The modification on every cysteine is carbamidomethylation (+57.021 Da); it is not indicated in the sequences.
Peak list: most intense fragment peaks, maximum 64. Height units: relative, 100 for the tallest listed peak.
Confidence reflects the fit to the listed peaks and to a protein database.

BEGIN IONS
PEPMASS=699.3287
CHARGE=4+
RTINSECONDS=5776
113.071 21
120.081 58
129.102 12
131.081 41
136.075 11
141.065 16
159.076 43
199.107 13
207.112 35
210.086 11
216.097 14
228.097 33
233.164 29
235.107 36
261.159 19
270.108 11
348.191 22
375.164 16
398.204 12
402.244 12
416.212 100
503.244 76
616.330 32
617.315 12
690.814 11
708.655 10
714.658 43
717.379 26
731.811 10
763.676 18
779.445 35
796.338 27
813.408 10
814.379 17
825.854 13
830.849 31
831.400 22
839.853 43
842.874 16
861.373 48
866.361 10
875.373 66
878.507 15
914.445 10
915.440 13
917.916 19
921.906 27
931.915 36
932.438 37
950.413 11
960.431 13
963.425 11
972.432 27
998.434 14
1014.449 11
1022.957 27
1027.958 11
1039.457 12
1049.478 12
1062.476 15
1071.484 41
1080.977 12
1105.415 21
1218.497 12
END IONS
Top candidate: GTSFIFPTTGTGAWESALTNTLSPGDK plus a calcium ion in place of two protons (+37.947 Da), site not determined (confidence 40%)
Observed mass: 2793.286 Da
Peak annotations: 120.08 immonium F, 129.10 y1-H2O, 131.08 a2, 141.07 b2-H2O, 159.08 b2, 199.11 PT internal, 207.11 SF-CO internal, 216.10 TN internal, 228.10 b3-H2O, 233.16 FI-CO internal, 235.11 SF internal, 261.16 FI internal, 270.11 PGD internal, 348.19 SFI internal, 375.16 b4-H2O, 398.20 y4-H2O, 416.21 y4, 503.24 y5, 616.33 y6, 717.38 y7, 813.41 y8-H2O, 842.87 y16^2, 915.44 y9-NH3, 921.91 y18^2, 963.43 y19-H2O^2, 972.43 y19^2, 1014.45 y20-NH3^2, 1022.96 y20^2, 1062.48 y21-H2O^2, 1071.48 y21^2

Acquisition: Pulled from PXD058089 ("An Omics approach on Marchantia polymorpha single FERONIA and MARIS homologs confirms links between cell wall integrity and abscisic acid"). The sample analysed here came from Marchantia polymorpha. Thalli with rhizoids ground, urea/DTT extraction, chloroform-methanol precipitation, trypsin digest; pooled library SCX StageTip fractionation; EASY-nLC 1200 C18 nanoLC, Q Exactive Plus, data-dependent Top15 HCD. Protease used: trypsin. Data were collected with HCD fragmentation on Q Exactive Plus.